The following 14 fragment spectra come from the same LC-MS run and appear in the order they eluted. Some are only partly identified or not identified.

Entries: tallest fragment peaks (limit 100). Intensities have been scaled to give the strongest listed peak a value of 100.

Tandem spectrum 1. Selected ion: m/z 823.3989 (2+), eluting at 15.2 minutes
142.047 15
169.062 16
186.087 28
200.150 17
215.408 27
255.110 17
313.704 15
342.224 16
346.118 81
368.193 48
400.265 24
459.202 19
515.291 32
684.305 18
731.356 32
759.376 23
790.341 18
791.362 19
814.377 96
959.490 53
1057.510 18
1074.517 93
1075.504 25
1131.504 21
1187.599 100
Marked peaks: y3 +RPK (400.265) | y4 +D (515.291) | y8 (959.490) | y9 +N(deam) (1074.517) | y10 +I (1187.599) | b2 +GQ (186.087) | b3 +C(cam) (346.118) | b4 +I (459.202) | b10 (1131.504) | b2-17 (169.062)
Possible identities:
* GQC(cam)IIN(deam)SNKDDRPK: firm
Molecular formula: C66H112N22O25S | Mass error: -3.5 ppm | Cleavages seen: 7 of 13 | From protein: Afamin (AFM, P43652) | Protein positions: 311-324

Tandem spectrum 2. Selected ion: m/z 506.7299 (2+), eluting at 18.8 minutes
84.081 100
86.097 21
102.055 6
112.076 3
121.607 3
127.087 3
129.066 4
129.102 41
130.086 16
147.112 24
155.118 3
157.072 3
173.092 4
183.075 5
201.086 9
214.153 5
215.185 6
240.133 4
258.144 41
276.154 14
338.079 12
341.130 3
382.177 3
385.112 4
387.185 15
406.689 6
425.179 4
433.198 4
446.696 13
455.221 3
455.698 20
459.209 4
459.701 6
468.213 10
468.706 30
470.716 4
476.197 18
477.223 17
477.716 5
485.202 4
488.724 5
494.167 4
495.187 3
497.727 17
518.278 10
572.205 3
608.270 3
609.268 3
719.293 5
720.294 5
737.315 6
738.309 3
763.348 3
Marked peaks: no assignments
Possible identities: none found

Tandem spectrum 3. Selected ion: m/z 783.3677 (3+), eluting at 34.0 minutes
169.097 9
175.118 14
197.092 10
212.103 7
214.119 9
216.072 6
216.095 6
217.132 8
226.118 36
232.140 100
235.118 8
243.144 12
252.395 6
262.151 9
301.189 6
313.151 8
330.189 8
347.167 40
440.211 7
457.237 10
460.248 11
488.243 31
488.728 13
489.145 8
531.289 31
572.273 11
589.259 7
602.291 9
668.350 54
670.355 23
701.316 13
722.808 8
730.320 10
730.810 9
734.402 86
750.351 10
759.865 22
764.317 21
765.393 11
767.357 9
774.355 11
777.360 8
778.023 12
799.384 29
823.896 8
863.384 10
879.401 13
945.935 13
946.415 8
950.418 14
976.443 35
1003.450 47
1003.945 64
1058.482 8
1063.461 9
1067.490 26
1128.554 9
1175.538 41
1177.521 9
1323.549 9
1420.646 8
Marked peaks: y1 +R (175.118) | y2 +G (232.140) | y3 +N(deam) (347.167) | y4 +I (460.248) | y5 +A (531.289) | y6 +H (668.350) | y7 +M (799.384) | y10 +SNK (1128.554) | y14^2 (823.896) | y16^2 +DE (945.935) | y17^2 +D (1003.450) | y18^2 +K (1067.490) | b2 +VN (214.119) | b4 +KD (457.237) | b5 +D (572.273) | b6 +E (701.316) | b12 (1420.646) | b18^2 (1058.482) | y15-18^2 (879.401) | b2-17 (197.092) | b4-17 (440.211) | p-17^3 (777.360) | internal-NK (243.144) | internal-DDEE (489.145) | y17^2 13C (1003.945)
Possible identities:
* VNKDDEEFIESNKMHAIN(deam)GR at M+1: good
Molecular formula: C98H155N29O36S | Cleavages seen: 14 of 19 | From protein: Ceruloplasmin (CP, P00450) | Protein positions: 945-964

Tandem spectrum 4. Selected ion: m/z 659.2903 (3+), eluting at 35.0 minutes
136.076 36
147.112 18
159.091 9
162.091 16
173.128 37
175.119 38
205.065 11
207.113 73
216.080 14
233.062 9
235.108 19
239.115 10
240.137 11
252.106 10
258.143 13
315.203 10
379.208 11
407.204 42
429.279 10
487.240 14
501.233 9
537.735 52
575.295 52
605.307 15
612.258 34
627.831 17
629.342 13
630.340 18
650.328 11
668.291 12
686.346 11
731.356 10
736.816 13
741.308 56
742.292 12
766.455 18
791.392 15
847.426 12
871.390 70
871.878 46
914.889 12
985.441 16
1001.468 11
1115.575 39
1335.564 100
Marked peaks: y1 +R (175.119) | y4 +NYC(cam) (612.258) | y5 +E (741.308) | y11 (1335.564) | y11^2 (668.291) | y12^2 +H (736.816) | y15^2 +PAT (871.390) | y16^2 +S (914.889) | b2 +FS (235.108) | a2 (207.113) | internal-TH (239.115) | internal-PATH (407.204) | imm(Y) (136.076)
Possible identities:
* FSPATHPS(-h2o)EGLEENYC(cam)R: speculative
* FSPATHPSE(-h2o)GLEENYC(cam)R: speculative
* FSPATHPSEGLE(-h2o)ENYC(cam)R: speculative

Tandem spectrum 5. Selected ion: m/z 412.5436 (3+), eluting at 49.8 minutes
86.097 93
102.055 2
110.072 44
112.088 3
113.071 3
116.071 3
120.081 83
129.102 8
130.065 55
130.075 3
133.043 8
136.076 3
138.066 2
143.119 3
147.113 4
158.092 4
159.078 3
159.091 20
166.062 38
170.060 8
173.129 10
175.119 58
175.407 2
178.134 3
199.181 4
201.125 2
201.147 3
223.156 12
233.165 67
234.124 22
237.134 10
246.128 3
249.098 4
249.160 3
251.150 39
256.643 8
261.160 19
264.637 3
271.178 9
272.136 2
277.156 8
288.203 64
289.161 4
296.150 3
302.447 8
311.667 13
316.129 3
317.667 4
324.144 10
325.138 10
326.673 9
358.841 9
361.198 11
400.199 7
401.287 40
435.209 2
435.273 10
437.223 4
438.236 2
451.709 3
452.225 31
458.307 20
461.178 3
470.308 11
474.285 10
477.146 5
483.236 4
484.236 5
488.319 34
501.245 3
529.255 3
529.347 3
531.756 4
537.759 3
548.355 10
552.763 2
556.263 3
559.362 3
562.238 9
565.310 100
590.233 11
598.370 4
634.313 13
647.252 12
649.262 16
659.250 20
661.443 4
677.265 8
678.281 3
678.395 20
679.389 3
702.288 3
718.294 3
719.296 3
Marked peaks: y1 +R (175.119) | y2 +L (288.203) | y3 +L (401.287) | y3^2 (201.147) | y4 +S (488.319) | y5 +A (559.362) | y7^2 +E(al)S (400.199) | b2 +IH (251.150) | b4 +WE(al) (590.233) | b5 +S (677.265) | y1-17 (158.092) | y2-17 (271.178) | y4-18 (470.308) | y8-18^2 (484.236) | y9-18^2 (552.763) | b5-18 (659.250) | a2 (223.156) | a4 (562.238) | internal-HWE(al) (477.146) | imm(L/I) (86.097) | imm(H) (110.072) | imm(R-17) (112.088) | imm(W) (159.091)
Possible identities:
* IHWESASLLR, carrying an aluminium ion in place of three protons (+23.958 Da) at an undetermined site: good
From protein: Complement C3 (C3, P01024) | Protein positions: 1311-1320

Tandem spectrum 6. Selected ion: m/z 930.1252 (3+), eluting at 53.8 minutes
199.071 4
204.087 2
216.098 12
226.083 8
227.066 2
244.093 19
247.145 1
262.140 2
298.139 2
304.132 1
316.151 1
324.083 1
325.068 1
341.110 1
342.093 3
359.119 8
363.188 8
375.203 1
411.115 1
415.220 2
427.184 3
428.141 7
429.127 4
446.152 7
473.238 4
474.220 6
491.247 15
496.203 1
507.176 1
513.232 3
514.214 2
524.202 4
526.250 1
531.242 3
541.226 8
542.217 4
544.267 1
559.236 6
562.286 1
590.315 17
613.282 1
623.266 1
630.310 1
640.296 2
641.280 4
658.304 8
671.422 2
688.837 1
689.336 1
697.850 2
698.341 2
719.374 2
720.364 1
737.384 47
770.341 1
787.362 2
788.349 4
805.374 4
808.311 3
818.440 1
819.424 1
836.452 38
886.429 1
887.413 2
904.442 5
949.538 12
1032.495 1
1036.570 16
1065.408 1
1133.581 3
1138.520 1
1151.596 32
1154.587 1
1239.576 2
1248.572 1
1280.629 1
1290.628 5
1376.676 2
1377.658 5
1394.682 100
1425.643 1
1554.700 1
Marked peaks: no assignments
Possible identities: no reliable match

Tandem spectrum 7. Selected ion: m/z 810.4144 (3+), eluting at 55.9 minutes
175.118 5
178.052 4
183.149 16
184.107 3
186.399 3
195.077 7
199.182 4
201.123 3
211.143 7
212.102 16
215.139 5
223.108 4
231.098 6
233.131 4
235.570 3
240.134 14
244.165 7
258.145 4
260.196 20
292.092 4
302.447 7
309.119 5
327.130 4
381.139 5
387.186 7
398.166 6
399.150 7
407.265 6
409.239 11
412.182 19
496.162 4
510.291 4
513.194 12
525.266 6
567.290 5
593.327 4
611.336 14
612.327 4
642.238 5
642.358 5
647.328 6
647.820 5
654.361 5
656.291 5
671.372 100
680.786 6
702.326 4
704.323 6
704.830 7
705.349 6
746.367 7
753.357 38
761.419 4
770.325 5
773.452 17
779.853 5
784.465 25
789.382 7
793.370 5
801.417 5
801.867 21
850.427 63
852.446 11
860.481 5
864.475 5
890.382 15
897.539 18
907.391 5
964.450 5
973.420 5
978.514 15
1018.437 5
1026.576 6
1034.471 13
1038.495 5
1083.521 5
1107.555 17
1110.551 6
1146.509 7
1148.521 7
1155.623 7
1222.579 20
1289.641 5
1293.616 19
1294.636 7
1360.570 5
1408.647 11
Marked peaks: y2 +IK (260.196) | y6 (671.372) | y7 +L (784.465) | y8 +L (897.539) | y9 +E (1026.576) | y10 +E (1155.623) | y11^2 +K (642.358) | b2 +LP (211.143) | b4 +PT (409.239) | b5 +T (510.291) | b6 +T (611.336) | b8 +C(triox)Q (890.382) | b9 +Q (1018.437) | b10 +Q (1146.509) | b12^2 +KE (702.326) | y13-18^2 (761.419) | b6-18 (593.327) | a2 (183.149) | internal-KEE (387.186) | internal-PAQD (412.182) | internal-PAQDI (525.266)
Possible identities:
* LPPTTTC(triox)QQQKEELLPAQDIK: good
Molecular formula: C103H173N27O38S | Mass error: +2.4 ppm | Cleavages seen: 13 of 20 | From protein: Complement factor B (CFB, P00751) | Protein positions: 609-629

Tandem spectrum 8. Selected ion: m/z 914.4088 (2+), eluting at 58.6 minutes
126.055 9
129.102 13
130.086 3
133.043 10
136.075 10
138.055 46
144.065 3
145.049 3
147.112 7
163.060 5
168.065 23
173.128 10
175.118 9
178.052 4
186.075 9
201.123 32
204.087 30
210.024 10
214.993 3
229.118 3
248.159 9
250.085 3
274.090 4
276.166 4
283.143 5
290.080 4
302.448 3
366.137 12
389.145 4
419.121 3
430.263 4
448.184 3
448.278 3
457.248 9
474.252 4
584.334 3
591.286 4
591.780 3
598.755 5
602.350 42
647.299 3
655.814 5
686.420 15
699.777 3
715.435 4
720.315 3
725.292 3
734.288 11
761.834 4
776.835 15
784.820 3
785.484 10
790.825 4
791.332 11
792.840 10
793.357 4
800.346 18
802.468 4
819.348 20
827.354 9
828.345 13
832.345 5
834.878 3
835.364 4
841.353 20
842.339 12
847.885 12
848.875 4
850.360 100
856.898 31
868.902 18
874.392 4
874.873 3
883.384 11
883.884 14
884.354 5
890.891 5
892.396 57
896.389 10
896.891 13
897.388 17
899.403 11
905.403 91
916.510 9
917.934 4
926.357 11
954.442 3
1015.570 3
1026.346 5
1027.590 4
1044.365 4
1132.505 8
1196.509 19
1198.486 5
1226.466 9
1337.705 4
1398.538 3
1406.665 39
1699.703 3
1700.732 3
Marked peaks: no assignments
Possible identities: not identified

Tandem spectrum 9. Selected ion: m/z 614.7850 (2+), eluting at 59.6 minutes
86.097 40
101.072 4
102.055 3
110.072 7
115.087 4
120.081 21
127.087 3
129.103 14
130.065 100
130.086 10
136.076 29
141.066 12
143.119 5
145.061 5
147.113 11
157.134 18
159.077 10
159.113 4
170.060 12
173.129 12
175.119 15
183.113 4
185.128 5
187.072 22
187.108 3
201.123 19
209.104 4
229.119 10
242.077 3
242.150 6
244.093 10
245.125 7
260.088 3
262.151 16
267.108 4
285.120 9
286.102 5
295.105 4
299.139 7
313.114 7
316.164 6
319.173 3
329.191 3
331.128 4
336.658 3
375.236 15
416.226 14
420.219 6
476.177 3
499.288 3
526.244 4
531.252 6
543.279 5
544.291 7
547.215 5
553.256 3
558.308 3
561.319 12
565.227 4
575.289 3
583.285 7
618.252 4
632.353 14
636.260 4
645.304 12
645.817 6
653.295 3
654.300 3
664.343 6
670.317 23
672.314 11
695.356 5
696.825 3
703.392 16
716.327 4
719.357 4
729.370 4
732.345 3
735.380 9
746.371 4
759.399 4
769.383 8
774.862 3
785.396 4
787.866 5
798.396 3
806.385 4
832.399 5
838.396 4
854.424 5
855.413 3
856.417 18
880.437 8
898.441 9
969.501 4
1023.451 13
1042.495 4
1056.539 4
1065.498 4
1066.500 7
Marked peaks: y1 +R (175.119) | y2 +S (262.151) | y3 +L (375.236) | y5 +AW(diox) (664.343) | y6 +A (735.380) | y7 +Y (898.441) | y9 +GS (1042.495) | b2 +AD (187.072) | b3 +G (244.093) | b4 +S (331.128) | b6 +YA (565.227) | b7 +A (636.260) | y2-17 (245.125) | y4-18 (575.289) | y7-18 (880.437) | b4-18 (313.114) | b5-18 (476.177) | b6-18 (547.215) | b7-18 (618.252) | a2 (159.077) | internal-DGS-18 (242.077) | internal-DGS (260.088) | imm(L/I) (86.097) | imm(Y) (136.076)
Possible identities:
* ADGSYAAW(diox)LSR: tentative

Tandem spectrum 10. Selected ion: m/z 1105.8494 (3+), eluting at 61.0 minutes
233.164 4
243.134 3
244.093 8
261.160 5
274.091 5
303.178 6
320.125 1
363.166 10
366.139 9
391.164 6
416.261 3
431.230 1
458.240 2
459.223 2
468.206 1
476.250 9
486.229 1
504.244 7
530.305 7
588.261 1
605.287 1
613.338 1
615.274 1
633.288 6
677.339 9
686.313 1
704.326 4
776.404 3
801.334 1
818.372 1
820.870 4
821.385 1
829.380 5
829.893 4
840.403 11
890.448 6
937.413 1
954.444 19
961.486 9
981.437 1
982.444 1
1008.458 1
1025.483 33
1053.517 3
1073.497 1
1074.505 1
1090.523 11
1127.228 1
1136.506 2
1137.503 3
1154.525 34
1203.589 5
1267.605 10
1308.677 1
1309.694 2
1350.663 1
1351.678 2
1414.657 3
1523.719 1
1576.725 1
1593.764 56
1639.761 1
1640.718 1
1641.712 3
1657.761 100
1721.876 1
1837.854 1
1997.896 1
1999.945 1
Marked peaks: y7 (840.403) | y8 +N (954.444) | y15 (1657.761) | y15^2 (829.380) | y21^2 (1136.506) | b2 +FL (261.160) | b15^2 (829.893) | b26^2 (1414.657) | y6-17 (686.313) | y8-17 (937.413) | y11-18 (1267.605) | y15-18 (1639.761) | y15-17 (1640.718) | y15-17^2 (820.870) | b11-17^2 (615.274) | b15-17^2 (821.385) | a2 (233.164) | internal-VLSM (431.230) | y15-17 13C (1641.712)
Possible identities:
* FLGREAIC(cam)PDSPN(deam)LSDGTVLSMNHNTDTPR: speculative
* FLGR(cit)EAIC(cam)PDSPNLSDGTVLSMNHNTDTPR: speculative

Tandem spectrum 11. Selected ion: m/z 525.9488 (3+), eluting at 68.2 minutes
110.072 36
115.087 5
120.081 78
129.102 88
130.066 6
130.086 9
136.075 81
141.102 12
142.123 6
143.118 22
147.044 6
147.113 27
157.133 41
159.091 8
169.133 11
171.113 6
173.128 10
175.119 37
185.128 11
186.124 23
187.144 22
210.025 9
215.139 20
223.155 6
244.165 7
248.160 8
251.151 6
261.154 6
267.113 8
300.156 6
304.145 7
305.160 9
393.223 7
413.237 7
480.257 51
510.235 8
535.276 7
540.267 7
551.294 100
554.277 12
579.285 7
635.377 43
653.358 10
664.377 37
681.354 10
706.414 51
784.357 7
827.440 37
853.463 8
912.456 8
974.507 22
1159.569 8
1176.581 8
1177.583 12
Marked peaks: y1 +R (175.119) | y3 +AF (393.223) | y4 +S (480.257) | y5 +A (551.294) | y6 +I (664.377) | y7 +Y (827.440) | y8 +F (974.507) | y9 +W(ox) (1176.581) | y11^2 +GK (681.354) | b2 +IT (215.139) | b7 (912.456) | y2-17 (305.160) | a2 (187.144) | a3 (244.165) | internal-IA-28 (157.133) | internal-IA (185.128) | internal-GK (186.124) | imm(F) (120.081) | imm(Y) (136.075) | imm(W) (159.091)
Possible identities:
* ITGKW(ox)FYIASAFR: good
Molecular formula: C77H110N18O18 | Mass error: +0.0 ppm | Cleavages seen: 9 of 12

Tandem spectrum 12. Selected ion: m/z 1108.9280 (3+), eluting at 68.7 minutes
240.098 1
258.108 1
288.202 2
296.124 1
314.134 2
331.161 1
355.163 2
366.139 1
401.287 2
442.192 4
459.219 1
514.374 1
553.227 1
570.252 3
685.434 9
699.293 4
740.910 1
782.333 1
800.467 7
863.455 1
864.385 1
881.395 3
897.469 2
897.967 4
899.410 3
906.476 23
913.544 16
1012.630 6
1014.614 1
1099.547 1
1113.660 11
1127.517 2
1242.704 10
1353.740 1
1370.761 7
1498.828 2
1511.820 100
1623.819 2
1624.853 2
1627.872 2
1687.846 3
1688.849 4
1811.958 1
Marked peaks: no assignments
Possible identities: unassigned

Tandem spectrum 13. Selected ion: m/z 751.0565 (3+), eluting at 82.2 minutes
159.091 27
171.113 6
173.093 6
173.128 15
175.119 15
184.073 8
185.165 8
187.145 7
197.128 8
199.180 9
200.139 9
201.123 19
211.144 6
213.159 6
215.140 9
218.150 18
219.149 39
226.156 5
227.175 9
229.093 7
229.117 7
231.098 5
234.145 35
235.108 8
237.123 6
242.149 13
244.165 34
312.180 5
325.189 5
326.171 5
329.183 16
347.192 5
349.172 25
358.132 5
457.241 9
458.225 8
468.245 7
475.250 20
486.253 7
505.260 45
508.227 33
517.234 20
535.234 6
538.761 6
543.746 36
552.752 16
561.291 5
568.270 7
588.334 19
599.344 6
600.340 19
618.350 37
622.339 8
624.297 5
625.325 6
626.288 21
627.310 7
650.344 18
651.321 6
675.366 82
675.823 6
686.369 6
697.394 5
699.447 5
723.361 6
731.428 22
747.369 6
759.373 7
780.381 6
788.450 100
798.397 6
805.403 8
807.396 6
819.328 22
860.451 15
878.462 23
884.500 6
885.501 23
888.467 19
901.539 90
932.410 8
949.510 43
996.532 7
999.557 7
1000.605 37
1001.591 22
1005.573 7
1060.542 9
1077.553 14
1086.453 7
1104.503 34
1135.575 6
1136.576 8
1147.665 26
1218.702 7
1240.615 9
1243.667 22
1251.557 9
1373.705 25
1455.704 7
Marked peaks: y2 +AK (218.150) | y3 +E (347.192) | y4 +Q (475.250) | y5 +L (588.334) | y6 +S (675.366) | y7 +I (788.450) | y8 +L (901.539) | y9 +V (1000.605) | y10 +F (1147.665) | y11 +A (1218.702) | b2 +NN (229.093) | b3 +E (358.132) | b7 (819.328) | b8 +L (932.410) | b9^2 +T (517.234) | b10 +A (1104.503) | b10^2 (552.752) | b11 +F (1251.557) | b11^2 (626.288) | b12^2 +V (675.823) | y2-18 (200.139) | y2-17 (201.123) | y3-18 (329.183) | y4-18 (457.241) | y4-17 (458.225) | y8-17 (884.500) | y19-17^2 (1060.542) | b4-17^2 (235.108) | b9-18^2 (508.227) | b10-18^2 (543.746) | b13-18^2 (723.361) | b14-17^2 (780.381) | internal-TA (173.093) | internal-VL-28 (185.165) | internal-LT-28 (187.145) | internal-LT-18 (197.128) | internal-LI-28 (199.180) | internal-VL (213.159) | internal-LT (215.140) | internal-LI (227.175) | internal-LQ (242.149)
Possible identities:
* NNEKDM(ox)ALTAFVLISLQEAK: firm
Molecular formula: C98H163N25O33S | Mass error: -4.0 ppm | Cleavages seen: 14 of 19 | From protein: Complement C3 (C3, P01024) | Protein positions: 1136-1155

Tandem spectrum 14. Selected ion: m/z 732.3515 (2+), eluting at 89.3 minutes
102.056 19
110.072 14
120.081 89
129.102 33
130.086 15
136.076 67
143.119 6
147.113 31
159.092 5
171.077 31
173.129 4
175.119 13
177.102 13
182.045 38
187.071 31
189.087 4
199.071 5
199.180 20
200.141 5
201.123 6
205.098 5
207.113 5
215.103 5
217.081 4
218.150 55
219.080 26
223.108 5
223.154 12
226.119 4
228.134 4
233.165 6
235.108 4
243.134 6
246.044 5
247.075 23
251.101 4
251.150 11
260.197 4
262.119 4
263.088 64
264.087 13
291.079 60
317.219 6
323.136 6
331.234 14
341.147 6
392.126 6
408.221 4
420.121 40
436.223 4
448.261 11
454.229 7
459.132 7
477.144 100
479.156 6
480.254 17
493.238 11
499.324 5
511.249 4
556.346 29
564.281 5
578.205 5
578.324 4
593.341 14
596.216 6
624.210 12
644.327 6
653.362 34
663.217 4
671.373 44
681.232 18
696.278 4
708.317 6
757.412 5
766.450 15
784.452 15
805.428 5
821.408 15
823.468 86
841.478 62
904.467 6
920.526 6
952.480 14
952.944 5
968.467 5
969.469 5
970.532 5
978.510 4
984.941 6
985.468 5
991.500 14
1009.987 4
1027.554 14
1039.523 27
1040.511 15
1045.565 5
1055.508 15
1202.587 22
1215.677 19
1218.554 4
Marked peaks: no assignments
Possible identities: no confident match

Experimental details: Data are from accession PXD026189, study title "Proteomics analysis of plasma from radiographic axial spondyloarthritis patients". The analysed material came from Homo sapiens. Plasma proteomics of biologic-naive axial spondyloarthritis patients before and during treatment with the TNF inhibitor adalimumab, sampled at baseline, day 3-5, week 2 and week 14. Patients were classified as responders or non-responders by ASAS20 at week 14 to find markers of treatment effect and response. Conditions of this sample: material: depleted plasma; time: baseline; treatment: none (pre-treatment); clinical group: axial spondyloarthritis, responder. The protease used was trypsin. Instrument: Q Exactive HF.